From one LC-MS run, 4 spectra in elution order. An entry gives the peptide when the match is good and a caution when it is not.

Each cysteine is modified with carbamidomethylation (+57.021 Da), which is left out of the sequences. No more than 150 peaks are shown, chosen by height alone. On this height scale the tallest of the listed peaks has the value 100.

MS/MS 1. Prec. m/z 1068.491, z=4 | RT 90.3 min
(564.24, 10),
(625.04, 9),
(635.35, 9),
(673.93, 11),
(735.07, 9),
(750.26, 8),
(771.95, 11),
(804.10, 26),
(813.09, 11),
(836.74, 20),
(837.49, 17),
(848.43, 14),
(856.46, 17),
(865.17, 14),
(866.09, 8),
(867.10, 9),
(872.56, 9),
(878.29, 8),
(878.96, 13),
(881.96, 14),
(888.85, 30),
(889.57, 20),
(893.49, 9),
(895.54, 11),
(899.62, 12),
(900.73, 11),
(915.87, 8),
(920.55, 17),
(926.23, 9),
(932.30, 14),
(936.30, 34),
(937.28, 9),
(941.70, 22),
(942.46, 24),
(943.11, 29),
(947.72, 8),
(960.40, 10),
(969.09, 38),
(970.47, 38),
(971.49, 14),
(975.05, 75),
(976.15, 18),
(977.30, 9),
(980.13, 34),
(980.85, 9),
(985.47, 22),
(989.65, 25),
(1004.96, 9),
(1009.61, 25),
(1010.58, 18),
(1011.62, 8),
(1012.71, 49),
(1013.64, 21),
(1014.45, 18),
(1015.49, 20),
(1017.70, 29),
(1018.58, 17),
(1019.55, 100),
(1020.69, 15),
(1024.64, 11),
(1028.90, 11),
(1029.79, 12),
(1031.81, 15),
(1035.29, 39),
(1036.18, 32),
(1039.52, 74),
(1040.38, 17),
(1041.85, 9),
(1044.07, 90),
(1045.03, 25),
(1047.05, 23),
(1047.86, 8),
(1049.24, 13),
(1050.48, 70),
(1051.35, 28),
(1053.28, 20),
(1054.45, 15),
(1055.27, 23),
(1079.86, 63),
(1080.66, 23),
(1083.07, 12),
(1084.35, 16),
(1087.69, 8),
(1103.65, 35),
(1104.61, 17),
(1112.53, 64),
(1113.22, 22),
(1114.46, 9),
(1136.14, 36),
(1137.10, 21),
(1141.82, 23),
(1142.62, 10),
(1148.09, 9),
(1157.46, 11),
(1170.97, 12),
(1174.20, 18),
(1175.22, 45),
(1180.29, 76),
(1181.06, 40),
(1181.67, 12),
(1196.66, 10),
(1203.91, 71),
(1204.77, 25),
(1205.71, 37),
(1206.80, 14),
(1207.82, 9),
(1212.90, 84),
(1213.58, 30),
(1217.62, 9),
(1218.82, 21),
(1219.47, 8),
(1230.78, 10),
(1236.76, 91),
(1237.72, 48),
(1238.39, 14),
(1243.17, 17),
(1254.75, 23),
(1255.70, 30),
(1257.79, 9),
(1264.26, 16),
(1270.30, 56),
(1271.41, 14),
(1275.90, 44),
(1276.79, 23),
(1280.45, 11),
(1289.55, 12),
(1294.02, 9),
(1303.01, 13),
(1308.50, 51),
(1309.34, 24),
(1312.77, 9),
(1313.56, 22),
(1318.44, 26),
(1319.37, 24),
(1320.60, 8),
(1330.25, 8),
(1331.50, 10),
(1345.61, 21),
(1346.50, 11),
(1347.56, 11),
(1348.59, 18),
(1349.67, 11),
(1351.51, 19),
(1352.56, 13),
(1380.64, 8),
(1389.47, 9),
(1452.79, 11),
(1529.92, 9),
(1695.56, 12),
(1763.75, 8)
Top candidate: not identified

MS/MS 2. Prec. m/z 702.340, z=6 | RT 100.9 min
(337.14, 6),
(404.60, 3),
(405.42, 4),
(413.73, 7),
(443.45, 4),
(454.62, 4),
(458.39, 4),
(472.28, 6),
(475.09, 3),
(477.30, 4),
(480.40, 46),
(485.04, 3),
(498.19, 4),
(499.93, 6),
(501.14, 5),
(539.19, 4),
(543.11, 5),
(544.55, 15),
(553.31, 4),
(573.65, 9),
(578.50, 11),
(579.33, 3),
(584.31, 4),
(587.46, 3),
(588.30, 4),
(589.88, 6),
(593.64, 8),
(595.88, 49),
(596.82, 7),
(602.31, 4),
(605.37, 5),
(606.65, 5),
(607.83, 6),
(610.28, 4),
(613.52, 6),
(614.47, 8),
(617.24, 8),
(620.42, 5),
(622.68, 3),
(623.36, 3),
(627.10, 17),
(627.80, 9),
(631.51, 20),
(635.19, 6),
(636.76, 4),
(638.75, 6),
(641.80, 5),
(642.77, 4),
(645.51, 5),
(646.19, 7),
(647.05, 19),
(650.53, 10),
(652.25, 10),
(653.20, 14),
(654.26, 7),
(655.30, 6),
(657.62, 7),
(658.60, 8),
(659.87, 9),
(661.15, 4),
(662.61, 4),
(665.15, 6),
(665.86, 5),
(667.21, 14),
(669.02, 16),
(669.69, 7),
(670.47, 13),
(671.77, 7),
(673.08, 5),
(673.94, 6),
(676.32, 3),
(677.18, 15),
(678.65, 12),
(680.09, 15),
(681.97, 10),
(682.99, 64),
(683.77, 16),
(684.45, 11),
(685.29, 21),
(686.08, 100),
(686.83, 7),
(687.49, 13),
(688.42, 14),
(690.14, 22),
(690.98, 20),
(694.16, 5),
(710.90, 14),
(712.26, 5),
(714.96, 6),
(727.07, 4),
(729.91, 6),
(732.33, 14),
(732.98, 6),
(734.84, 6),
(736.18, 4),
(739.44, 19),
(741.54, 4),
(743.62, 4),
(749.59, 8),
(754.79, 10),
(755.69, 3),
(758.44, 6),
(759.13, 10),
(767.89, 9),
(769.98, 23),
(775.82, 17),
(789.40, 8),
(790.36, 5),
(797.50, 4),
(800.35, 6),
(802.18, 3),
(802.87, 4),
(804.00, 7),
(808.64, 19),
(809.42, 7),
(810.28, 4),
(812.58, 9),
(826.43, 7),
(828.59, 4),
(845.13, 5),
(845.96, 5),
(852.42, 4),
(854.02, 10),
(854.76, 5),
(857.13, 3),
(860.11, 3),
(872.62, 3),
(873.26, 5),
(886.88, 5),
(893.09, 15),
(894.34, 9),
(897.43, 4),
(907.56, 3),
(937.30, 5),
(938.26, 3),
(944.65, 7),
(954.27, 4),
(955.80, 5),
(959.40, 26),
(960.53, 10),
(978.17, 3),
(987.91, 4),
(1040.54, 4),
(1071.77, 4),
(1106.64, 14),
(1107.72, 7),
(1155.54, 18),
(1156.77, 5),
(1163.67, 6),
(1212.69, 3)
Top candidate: SQQQKPEEEAVSSSQS[Phospho]PTATEIPGPLGSGLM[Oxidation]PPLPFFNK with an M+2 precursor
Assignment confidence: weak, 55%
Alternatives: SQQQKPEEEAVSSS[Phospho]QSPTATEIPGPLGSGLM[Oxidation]PPLPFFNK with an M+2 precursor - very weak, 10%; SQQQKPEEEAVS[Phospho]SSQSPTATEIPGPLGSGLM[Oxidation]PPLPFFNK with an M+2 precursor - very weak, 5%; SQQQKPEEEAVSS[Phospho]SQSPTATEIPGPLGSGLM[Oxidation]PPLPFFNK with an M+2 precursor - very weak, 5%
Same sequence; the site is what is uncertain.
Ions assigned (first sequence): b4 472.28; y8++ 480.40; b10++ 578.50; b11++ 627.80; y5 652.25; precursor-H3PO4^6 686.08; y13++ 710.90; b7 826.43; y17++ 893.09; y8 959.40; y8 isotope 960.53; y9 or b21-H3PO4++ 1106.64; b10 or b21++ 1155.54

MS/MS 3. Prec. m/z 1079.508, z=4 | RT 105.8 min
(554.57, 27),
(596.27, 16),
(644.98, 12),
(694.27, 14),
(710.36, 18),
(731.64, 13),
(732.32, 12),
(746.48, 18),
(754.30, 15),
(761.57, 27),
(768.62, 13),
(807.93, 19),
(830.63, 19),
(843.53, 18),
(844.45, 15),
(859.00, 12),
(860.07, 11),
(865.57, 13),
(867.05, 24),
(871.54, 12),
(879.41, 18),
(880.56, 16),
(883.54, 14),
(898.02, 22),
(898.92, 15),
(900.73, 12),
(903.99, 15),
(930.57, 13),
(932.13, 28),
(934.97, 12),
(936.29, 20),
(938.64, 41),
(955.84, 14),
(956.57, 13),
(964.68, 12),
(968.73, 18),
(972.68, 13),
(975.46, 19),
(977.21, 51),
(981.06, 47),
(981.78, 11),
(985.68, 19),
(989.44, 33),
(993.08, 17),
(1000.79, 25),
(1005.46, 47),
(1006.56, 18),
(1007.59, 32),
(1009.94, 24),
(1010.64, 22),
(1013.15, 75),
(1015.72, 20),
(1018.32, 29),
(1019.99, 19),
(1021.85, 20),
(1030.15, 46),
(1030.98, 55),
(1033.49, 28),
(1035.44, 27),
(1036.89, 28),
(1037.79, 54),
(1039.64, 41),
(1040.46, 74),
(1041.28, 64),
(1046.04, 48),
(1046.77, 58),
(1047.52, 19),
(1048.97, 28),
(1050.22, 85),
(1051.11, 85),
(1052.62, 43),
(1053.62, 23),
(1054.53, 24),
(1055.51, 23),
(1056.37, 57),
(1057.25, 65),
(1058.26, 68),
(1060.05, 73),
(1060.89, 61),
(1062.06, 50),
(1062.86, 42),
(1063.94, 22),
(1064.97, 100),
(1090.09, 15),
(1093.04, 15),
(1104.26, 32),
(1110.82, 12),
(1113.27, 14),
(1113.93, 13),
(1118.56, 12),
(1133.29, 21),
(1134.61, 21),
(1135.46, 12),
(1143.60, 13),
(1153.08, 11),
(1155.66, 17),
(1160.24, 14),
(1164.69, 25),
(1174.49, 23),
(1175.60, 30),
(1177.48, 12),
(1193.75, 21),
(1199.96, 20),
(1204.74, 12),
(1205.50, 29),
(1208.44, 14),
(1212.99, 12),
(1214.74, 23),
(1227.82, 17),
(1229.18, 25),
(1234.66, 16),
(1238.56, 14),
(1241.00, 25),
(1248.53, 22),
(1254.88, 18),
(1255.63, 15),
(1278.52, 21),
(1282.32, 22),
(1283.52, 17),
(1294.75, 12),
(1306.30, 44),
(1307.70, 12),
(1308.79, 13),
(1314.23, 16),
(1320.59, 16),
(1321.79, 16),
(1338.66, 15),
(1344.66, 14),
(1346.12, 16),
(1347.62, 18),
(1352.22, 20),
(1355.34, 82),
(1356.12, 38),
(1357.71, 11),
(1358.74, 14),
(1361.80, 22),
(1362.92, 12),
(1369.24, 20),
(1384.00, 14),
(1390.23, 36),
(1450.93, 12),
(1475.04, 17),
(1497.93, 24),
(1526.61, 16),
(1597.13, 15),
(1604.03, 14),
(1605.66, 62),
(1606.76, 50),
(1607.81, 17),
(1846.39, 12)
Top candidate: M[Oxidation]PGHAEALALWSLDPETGLWEEEGSEQGSGGFRRETAAAR
Assignment confidence: weak, 40%
Ions assigned: b7 710.36; y8 930.57; b10-H2O 989.44; b10 1007.59; y10 1134.61; y10 isotope 1135.46; y21++ 1155.66; y12 1278.52; y39+++ 1390.23; b15 1605.66; b15 isotope 1606.76

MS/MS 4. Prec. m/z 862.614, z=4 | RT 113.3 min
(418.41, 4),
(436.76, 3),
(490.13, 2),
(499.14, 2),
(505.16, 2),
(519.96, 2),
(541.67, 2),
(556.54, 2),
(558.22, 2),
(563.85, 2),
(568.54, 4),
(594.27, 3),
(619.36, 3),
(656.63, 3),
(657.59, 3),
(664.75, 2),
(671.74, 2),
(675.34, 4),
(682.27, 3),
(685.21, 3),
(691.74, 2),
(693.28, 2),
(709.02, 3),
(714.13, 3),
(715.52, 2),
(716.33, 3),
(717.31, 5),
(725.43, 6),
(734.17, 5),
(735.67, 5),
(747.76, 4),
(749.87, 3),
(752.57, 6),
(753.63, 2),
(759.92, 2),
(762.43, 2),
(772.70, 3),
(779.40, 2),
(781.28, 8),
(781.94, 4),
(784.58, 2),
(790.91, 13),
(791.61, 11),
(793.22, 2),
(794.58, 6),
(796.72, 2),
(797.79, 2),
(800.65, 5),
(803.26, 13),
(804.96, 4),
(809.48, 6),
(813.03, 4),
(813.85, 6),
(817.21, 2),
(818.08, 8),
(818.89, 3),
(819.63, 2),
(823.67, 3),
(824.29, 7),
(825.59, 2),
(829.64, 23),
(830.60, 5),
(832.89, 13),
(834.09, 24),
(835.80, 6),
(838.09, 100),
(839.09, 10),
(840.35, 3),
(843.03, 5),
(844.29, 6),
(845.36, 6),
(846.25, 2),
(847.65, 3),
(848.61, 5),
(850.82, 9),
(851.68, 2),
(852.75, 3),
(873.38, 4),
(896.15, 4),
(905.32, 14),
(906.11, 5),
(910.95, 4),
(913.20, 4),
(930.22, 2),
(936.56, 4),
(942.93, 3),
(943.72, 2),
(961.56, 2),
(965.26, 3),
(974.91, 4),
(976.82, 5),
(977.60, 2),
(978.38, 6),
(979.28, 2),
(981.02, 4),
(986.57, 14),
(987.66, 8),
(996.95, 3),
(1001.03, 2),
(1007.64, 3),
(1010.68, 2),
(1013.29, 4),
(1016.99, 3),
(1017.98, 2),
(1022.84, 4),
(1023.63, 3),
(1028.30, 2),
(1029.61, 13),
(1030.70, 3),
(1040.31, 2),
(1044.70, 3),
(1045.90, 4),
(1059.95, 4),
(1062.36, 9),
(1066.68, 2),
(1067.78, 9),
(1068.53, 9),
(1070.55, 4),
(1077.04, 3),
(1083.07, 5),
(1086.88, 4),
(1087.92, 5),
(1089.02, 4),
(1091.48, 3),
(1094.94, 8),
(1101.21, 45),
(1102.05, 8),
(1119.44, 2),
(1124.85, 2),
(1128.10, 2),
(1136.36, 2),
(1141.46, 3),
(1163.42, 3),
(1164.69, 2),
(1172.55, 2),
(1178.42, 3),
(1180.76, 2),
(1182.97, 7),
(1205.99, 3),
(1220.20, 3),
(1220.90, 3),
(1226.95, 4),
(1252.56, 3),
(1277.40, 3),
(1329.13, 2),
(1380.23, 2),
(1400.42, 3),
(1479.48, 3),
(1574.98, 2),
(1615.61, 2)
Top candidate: CGSGPVHIS[Phospho]GQHLVAVEEDAESEDEDEEDVK with an M+1 precursor
Assignment confidence: weak, 50%
Alternatives: CGS[Phospho]GPVHISGQHLVAVEEDAESEDEDEEDVK with an M+1 precursor - weak, 45%
Same sequence; the site is what is uncertain.
Ions assigned (first sequence): b6 558.22; y5 619.36; b15++ 790.91; b16-H3PO4++ 791.61; b24-H3PO4+++ 829.64; precursor-H3PO4++++ 838.09; b25+++ or b17++ 905.32; b27+++ 986.57; b28+++ or y27+++ 1029.61; b20++ or b11-H3PO4 1062.36; b29+++ 1067.78; b30-H2O+++ 1094.94; b30+++ 1101.21

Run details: Species sampled: Mus musculus. Protease used: trypsin. Fragment spectra were generated by CID and measured on LTQ Orbitrap Elite. The fragment scans are low resolution (about ±0.5 m/z).